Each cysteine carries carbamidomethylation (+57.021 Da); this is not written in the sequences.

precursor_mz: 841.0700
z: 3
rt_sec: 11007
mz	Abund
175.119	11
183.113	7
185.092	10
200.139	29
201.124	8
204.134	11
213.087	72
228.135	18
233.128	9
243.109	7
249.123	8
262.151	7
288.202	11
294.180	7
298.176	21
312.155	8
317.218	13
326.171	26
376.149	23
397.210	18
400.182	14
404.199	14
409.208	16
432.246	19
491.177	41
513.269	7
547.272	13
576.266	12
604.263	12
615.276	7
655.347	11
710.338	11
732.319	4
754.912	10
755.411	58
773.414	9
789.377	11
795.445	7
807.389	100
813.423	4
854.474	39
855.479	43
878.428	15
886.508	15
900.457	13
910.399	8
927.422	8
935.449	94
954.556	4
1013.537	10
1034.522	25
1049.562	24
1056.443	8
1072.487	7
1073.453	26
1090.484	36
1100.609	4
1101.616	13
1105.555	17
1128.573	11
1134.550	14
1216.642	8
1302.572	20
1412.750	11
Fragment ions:
  185.09 internal PD-CO
  200.14 a2
  204.13 y2
  213.09 internal PD
  228.14 b2
  243.11 internal NQ
  317.22 y3
  326.17 internal PDI
  376.15 internal YPD
  397.21 internal PDIA
  400.18 b4
  404.20 y7++
  432.25 y4
  491.18 internal PYDD
  513.27 b5
  547.27 y5
  604.26 internal PYDDL
  710.34 y6
  789.38 y7-H2O
  807.39 y7
  878.43 y8
  910.40 b9-NH3
  927.42 b9
  935.45 y9
  1034.52 y10
  1073.45 b10-NH3
  1090.48 b10
  1105.56 y11
  1302.57 b12
Suggested sequence: NIGDINQDGYPDIAVGAPYDDLGK isolated at M+1
Certainty: 0.90
Mods: none
Calculated monoisotopic mass: 2519.1816 Da
Explained intensity: 61%
Cleavages seen: 16 of 23
Source protein: Integrin alpha-6 (ITGA6, P23229)
Protein's organism: Homo sapiens
Neutral mass: 2520.188 Da (M+1 peak)
Order not shown by the fragments: N1-I2, G3-D4, N6-G9, P11-D12, G23-K24

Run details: The sample under study is from Homo sapiens. Sample details: material: colon mucosa biopsy (sigmoid); clinical group: healthy control; method: nanoLC C18, Q Exactive Plus, positive DDA, label-free. Proteins were cut into peptides with trypsin. Precursors were fragmented using HCD.